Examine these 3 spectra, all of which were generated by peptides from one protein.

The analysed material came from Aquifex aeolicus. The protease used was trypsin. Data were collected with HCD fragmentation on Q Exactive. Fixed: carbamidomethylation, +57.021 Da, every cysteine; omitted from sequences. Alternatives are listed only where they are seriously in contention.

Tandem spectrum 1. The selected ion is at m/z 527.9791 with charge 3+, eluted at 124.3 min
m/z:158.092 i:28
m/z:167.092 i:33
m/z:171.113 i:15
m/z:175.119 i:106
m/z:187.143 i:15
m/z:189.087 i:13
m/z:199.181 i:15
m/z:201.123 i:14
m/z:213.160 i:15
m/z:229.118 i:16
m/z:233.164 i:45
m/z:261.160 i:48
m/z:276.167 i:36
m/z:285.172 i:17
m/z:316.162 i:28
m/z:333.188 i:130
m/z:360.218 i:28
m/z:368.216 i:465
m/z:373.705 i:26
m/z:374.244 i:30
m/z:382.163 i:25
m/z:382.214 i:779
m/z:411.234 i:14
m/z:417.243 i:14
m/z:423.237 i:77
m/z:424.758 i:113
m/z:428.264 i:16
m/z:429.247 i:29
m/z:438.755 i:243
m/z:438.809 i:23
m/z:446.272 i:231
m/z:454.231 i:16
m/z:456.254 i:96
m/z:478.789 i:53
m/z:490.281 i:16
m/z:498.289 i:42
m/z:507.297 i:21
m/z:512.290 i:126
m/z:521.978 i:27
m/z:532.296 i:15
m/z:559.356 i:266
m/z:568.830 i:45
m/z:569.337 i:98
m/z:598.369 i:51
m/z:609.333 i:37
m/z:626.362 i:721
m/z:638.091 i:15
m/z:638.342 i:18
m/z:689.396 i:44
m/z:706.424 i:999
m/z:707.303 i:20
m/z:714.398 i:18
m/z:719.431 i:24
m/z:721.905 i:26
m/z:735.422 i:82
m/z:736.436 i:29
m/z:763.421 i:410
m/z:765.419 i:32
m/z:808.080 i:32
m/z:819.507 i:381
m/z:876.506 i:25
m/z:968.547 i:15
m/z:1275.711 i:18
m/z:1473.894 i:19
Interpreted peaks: 175.119 is y1 +R; 276.167 is y2 +T; 333.188 is y3 +G; 446.272 is y4 +L; 559.356 is y5 +L; 706.424 is y6 +F; 819.507 is y7 +I; 478.789 is y8^2+ +H; 507.297 is y9^2+ +G; 456.254 is b4; 569.337 is b5 +L; 285.172 is b5^2+; 626.362 is b6 +G; 763.421 is b7 +H; 382.214 is b7^2+; 876.506 is b8 +I; 438.755 is b8^2+; 512.290 is b9^2+ +F; 568.830 is b10^2+ +L; 158.092 is y1-NH3; 316.162 is y3-NH3; 428.264 is y4-H2O; 429.247 is y4-NH3; 689.396 is y6-NH3; 498.289 is y9-H2O^2+; 609.333 is b6-NH3; 598.369 is a6; 735.422 is a7; 521.978 is precursor-H2O^3+; 171.113 is int(GL); 233.164 is int(IF-CO); 261.160 is int(IF); 374.244 is int(IFL)
Ranked matches: {"RGLELGHIFLLGTR": "90%", "RGLEIGHIFLLGTR": "10%"}
Mass alone cannot separate the I and L versions.

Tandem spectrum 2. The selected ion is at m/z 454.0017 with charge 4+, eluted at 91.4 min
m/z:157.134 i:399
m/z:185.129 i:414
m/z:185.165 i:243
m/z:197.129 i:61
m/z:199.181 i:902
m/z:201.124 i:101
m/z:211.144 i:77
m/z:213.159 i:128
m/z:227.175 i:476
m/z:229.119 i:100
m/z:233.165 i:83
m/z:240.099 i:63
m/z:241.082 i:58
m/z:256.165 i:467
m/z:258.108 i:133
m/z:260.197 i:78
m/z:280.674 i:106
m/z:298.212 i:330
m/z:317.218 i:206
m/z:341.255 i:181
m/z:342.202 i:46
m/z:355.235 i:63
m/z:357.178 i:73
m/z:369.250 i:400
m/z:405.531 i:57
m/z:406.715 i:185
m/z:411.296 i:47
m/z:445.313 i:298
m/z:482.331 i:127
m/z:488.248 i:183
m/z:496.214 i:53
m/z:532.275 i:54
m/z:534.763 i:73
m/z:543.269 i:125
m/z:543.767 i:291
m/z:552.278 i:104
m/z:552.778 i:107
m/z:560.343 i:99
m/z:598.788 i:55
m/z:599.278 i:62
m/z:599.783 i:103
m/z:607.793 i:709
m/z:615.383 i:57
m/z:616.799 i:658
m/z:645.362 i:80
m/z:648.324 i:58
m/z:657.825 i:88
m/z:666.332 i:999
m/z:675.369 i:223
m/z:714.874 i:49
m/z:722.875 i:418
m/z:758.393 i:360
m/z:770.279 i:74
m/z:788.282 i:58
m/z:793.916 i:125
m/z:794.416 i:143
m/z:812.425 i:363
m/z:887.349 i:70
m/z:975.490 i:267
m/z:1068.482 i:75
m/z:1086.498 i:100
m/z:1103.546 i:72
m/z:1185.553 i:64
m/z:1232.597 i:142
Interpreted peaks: 260.197 is y2 +IK; 317.218 is y3 +G; 445.313 is y4 +K; 560.343 is y5 +D; 280.674 is y5^2+; 675.369 is y6 +D; 812.425 is y7 +H; 406.715 is y7^2+; 975.490 is y8 +Y; 488.248 is y8^2+; 1103.546 is y9 +Q; 552.278 is y9^2+; 1232.597 is y10 +E; 616.799 is y10^2+; 666.332 is y11^2+ +V; 722.875 is y12^2+ +L; 758.393 is y13^2+ +A; 793.916 is y14^2+ +A; 227.175 is b2 +IL; 298.212 is b3 +A; 369.250 is b4 +A; 482.331 is b5 +L; 794.416 is y7-H2O; 543.269 is y9-H2O^2+; 543.767 is y9-NH3^2+; 607.793 is y10-H2O^2+; 657.825 is y11-NH3^2+; 199.181 is a2; 341.255 is a4; 157.134 is int(LA-CO); 185.129 is int(LA); 185.165 is int(LV-CO); 201.124 is int(VE-CO); 213.159 is int(LV); 229.119 is int(VE); 240.099 is int(EQ-H2O); 256.165 is int(LAA); 258.108 is int(EQ); 342.202 is int(LVE); 355.235 is int(AALV); 357.178 is int(VEQ); 496.214 is int(HDDK); 552.778 is y9^2+ iso1
Ranked matches: {"ILAALVEQYHDDKGIK": "99%"}

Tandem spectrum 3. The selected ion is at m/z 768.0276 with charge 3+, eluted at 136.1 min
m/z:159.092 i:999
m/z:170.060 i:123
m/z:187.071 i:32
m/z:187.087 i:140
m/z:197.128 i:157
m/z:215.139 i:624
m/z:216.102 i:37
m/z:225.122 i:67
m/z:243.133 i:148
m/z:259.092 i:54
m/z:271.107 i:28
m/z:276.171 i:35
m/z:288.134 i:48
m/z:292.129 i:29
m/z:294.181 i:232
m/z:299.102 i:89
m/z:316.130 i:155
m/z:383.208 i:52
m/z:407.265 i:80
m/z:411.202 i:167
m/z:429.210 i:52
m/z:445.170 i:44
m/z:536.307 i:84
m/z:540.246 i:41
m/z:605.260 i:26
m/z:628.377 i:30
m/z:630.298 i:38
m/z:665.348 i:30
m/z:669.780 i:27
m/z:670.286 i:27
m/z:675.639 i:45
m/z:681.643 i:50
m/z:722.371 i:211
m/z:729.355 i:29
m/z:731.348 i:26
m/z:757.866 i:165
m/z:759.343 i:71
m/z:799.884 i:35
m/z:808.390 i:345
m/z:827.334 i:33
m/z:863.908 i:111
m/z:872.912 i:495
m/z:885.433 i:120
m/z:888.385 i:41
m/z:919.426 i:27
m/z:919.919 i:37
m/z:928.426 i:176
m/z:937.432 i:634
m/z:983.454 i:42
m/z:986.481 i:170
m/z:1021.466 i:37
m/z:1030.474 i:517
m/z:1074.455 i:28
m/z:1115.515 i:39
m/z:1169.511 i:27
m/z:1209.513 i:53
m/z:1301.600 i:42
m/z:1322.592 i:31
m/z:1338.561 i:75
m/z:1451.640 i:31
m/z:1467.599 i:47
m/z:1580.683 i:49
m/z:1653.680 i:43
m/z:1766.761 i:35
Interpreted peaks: 294.181 is y2 +FK; 407.265 is y3 +L; 536.307 is y4 +E; 665.348 is y5 +E; 722.371 is y6 +G; 885.433 is y7 +Y; 986.481 is y8 +T; 1115.515 is y9 +E; 1301.600 is y10 +W; 729.355 is y11^2+ +R; 757.866 is y12^2+ +G; 808.390 is y13^2+ +T; 872.912 is y14^2+ +E; 937.432 is y15^2+ +E; 1030.474 is y16^2+ +W; 243.133 is b2 +EL; 429.210 is b3 +W; 1766.761 is b14; 276.171 is y2-H2O; 799.884 is y13-NH3^2+; 863.908 is y14-H2O^2+; 928.426 is y15-H2O^2+; 1021.466 is y16-H2O^2+; 225.122 is b2-H2O; 411.202 is b3-H2O; 540.246 is b4-H2O; 983.454 is b8-H2O; 215.139 is a2; 187.071 is int(GE); 259.092 is int(EE); 288.134 is int(WE-CO); 316.130 is int(WE); 445.170 is int(WEE); 159.092 is W immonium
Ranked matches: {"ELWEETGRWETYGEELFK": "99%"}

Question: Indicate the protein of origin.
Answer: Proline--tRNA ligase (proS, O66690).

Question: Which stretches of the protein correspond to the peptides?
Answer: ELWEETGRWETYGEELFK (78-95), RGLELGHIFLLGTR (404-417), ILAALVEQYHDDKGIK (448-463).

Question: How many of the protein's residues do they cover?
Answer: 8% of the sequence (48 out of 570 residues).